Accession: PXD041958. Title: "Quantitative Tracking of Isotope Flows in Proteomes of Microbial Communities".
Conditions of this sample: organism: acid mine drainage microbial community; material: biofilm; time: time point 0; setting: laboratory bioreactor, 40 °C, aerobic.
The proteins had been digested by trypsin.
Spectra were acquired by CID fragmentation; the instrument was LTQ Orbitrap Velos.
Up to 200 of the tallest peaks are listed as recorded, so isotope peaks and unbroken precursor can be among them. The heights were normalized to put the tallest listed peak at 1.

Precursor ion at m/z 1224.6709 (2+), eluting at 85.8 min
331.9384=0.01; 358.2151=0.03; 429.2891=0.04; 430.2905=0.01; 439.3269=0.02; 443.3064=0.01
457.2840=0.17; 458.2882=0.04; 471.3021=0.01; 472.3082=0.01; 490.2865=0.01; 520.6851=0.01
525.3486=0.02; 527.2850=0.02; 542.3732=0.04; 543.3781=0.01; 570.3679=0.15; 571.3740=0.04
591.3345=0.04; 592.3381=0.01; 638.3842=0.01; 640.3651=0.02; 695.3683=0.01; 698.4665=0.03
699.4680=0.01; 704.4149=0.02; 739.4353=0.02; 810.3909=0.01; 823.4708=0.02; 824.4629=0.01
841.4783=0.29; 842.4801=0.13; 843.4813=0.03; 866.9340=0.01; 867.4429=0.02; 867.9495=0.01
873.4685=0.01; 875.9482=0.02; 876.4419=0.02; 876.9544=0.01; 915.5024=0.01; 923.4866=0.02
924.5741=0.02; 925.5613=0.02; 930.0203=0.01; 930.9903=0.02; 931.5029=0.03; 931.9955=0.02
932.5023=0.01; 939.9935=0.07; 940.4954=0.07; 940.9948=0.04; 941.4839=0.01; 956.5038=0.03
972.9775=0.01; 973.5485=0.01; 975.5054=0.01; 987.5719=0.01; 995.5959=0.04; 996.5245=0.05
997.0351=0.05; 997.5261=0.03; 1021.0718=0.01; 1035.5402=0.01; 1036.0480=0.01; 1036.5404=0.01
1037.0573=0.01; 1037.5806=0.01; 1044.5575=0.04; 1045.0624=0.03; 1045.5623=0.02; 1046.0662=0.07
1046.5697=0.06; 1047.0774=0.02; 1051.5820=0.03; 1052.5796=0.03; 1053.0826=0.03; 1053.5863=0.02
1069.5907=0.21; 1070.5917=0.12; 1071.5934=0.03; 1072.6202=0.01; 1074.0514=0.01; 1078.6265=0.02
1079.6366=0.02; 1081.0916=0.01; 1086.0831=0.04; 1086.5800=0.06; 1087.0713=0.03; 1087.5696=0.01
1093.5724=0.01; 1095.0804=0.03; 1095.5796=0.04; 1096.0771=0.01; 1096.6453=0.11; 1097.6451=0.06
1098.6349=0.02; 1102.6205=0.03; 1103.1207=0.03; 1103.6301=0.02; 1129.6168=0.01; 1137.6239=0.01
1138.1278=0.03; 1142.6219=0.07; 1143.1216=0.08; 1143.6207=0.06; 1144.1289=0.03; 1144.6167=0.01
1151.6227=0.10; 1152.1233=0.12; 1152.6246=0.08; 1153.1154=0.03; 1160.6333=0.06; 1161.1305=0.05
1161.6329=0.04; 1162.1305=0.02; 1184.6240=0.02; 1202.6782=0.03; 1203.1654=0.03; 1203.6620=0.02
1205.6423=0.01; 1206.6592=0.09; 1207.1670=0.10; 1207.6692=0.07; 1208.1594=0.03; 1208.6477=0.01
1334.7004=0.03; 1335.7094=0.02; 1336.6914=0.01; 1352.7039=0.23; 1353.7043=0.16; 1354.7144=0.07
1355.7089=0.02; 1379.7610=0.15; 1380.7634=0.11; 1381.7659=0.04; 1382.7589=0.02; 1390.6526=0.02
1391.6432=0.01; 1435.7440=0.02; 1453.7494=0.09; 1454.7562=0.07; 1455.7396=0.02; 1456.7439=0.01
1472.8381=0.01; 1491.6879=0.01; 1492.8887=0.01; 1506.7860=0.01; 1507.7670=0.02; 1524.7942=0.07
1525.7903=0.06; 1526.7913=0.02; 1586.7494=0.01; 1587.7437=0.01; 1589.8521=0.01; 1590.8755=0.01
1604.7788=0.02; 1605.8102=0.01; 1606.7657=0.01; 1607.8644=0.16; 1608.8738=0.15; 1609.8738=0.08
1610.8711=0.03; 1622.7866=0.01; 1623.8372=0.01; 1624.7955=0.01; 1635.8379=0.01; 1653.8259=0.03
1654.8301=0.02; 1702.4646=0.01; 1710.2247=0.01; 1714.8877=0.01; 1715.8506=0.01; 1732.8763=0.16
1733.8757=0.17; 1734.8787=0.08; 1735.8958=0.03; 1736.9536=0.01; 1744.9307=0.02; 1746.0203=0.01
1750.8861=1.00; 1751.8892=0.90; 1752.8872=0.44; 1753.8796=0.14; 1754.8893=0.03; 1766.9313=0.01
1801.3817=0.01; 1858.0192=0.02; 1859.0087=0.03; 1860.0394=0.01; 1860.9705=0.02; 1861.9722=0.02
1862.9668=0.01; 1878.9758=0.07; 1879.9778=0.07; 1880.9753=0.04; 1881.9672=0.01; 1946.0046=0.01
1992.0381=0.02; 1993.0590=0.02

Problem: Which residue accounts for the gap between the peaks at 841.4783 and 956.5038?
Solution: Spacing 115.0255 -> aspartate (D), residue mass 115.0269.

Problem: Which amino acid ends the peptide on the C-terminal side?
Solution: K, that is, lysine.

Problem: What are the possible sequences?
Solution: MIIVLKPEATPADLDHLTETLK
Posterior probability: 99%
Alternatives: none in contention

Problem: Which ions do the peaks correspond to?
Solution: y4 at 490.2865, y5 at 591.3345, y6 at 704.4149, y7 at 841.4783, y8 at 956.5038, y9 at 1069.5907, y10 at 1184.6240, y12 at 1352.7039, y13 at 1453.7494, y14 at 1524.7942, y15 at 1653.8259, y16 at 1750.8861, y16^2+ at 875.9482, y17 at 1878.9758, y17^2+ at 939.9935, y19^2+ at 1046.0662, y20^2+ at 1102.6205, b3 at 358.2151, b4 at 457.2840, b5 at 570.3679, b6 at 698.4665, b9 at 995.5959, b10 at 1096.6453, b13 at 1379.7610, b15 at 1607.8644, b16 at 1744.9307, b17 at 1858.0192, b19^2+ at 1044.5575, b20^2+ at 1095.0804, b21^2+ at 1151.6227, y7-18 at 823.4708, y9-18 at 1051.5820, y12-18 at 1334.7004, y13-18 at 1435.7440, y14-18 at 1506.7860, y14-17 at 1507.7670, y15-18 at 1635.8379, y16-18 at 1732.8763, y16-18^2+ at 866.9340, y16-17^2+ at 867.4429, y17-18 at 1860.9705, y17-18^2+ at 930.9903, b10-18 at 1078.6265, b15-18 at 1589.8521, b19-18^2+ at 1035.5402, b20-18^2+ at 1086.0831, b21-18^2+ at 1142.6219, a4 at 429.2891, a5 at 542.3732, internal IIVL at 439.3269, a4 13C at 430.2905, b4 13C at 458.2882, a5 13C at 543.3781, b5 13C at 571.3740, y5 13C at 592.3381, b6 13C at 699.4680, y7 13C at 842.4801, y7 13C2 at 843.4813, y16-17^2+ 13C at 867.9495, y16^2+ 13C at 876.4419, y17^2+ 13C at 940.4954, y17^2+ 13C2 at 940.9948, b19-18^2+ 13C at 1036.0480, b19-18^2+ 13C2 at 1036.5404, b19^2+ 13C at 1045.0624, b19^2+ 13C2 at 1045.5623, y19^2+ 13C at 1046.5697, y19^2+ 13C2 at 1047.0774, y9-18 13C at 1052.5796, y9-18 13C2 at 1053.5863, y9 13C at 1070.5917, y9 13C2 at 1071.5934, b10-18 13C at 1079.6366, b20-18^2+ 13C at 1086.5800, b20^2+ 13C at 1095.5796, b20^2+ 13C2 at 1096.0771, b10 13C at 1097.6451, y20^2+ 13C at 1103.1207, y20^2+ 13C2 at 1103.6301, b21-18^2+ 13C at 1143.1216, b21-18^2+ 13C2 at 1143.6207, b21-18^2+ 13C3 at 1144.1289, b21^2+ 13C at 1152.1233, b21^2+ 13C2 at 1152.6246, y12-18 13C at 1335.7094, y12 13C at 1353.7043, y12 13C2 at 1354.7144, y12 13C3 at 1355.7089, b13 13C at 1380.7634, b13 13C2 at 1381.7659, b13 13C3 at 1382.7589, y13 13C at 1454.7562, y14 13C at 1525.7903, y14 13C2 at 1526.7913, b15 13C at 1608.8738, b15 13C2 at 1609.8738, b15 13C3 at 1610.8711, y15 13C at 1654.8301, y16-18 13C at 1733.8757, y16-18 13C2 at 1734.8787, y16-18 13C3 at 1735.8958, y16 13C at 1751.8892, y16 13C2 at 1752.8872, y16 13C3 at 1753.8796, b17 13C at 1859.0087, y17-18 13C at 1861.9722, y17-18 13C2 at 1862.9668, y17 13C at 1879.9778, y17 13C2 at 1880.9753, y17 13C3 at 1881.9672

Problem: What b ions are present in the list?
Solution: b3, b4, b5, b6, b9, b10, b13, b15, b16, b17, b19, b20 and b21.